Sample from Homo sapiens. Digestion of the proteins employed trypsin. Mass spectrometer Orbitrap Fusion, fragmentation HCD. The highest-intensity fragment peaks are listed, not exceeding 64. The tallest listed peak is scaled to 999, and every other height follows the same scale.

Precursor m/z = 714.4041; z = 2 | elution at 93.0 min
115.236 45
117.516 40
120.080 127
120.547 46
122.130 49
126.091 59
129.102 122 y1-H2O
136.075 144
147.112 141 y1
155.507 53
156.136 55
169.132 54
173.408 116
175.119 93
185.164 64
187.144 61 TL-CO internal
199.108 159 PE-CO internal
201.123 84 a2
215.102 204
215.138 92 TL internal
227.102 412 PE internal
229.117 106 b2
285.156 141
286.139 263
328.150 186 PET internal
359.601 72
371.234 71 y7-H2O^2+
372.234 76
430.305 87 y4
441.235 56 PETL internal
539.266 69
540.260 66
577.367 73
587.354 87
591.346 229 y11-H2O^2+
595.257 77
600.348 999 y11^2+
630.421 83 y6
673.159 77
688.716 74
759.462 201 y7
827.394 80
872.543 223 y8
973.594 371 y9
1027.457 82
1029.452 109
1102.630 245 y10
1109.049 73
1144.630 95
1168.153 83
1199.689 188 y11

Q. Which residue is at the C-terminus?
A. Lysine, i.e. K.

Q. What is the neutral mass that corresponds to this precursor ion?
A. A neutral mass of 1426.794 Da follows from (m/z − 1.00728) × 2.

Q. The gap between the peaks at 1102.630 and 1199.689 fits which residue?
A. A residue mass of 97.053, that of proline (P), matches the observed gap of 97.059.

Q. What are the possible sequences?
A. LDPETLESLGLIK [firm]

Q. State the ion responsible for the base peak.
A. Assignment for m/z 600.348: y11^2+, i.e. the last 11 residues (PETLESLGLIK), charge 2+.

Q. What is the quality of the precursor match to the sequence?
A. Calculation gives m/z 714.4032, hence an error of +1.2 ppm.

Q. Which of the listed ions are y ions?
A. y1, y4, y6, y7, y8, y9, y10 and y11.

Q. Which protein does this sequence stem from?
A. THO complex subunit 2 (THOC2, Q8NI27), residues 127 to 139.